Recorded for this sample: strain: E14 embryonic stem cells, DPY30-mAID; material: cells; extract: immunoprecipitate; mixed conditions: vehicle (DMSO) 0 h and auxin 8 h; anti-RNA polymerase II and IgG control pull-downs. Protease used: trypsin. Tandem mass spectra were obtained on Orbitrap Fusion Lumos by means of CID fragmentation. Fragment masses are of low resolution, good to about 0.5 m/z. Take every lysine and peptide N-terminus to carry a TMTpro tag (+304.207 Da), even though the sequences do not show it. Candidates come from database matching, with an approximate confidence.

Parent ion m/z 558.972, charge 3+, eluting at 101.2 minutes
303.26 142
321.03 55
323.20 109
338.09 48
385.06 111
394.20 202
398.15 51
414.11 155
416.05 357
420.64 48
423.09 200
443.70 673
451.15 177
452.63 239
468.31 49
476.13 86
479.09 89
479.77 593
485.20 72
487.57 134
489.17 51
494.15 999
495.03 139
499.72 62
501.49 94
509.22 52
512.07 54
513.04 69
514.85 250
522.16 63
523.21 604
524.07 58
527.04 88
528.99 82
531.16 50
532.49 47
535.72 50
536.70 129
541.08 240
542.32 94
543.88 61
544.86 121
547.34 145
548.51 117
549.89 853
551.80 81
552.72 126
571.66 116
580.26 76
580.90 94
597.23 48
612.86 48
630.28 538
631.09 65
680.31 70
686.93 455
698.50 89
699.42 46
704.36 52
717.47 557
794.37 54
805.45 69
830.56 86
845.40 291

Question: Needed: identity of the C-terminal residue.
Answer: Arginine [R].

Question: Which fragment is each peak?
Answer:
| m/z | ion |
|---|---|
| 303.26 | y2 |
| 717.47 | y6 |
| 830.56 | y7 |
| 489.17 | y8²⁺ |
| 468.31 | b1 |
| 597.23 | b2 |
| 698.50 | b3 |
| 845.40 | b4 |
| 479.77 | b5²⁺ |
| 523.21 | b6²⁺ |
| 580.90 | b7²⁺ |
| 686.93 | b9²⁺ |
| 680.31 | b3-H2O |
| 416.05 | y3 or y7²⁺ |
| 630.28 | y5 or b8²⁺ |
| 699.42 | b3 M+1 |

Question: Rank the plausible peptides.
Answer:
1. YETFISDVLQR 99%

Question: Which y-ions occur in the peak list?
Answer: y2, y6, y7 and y8.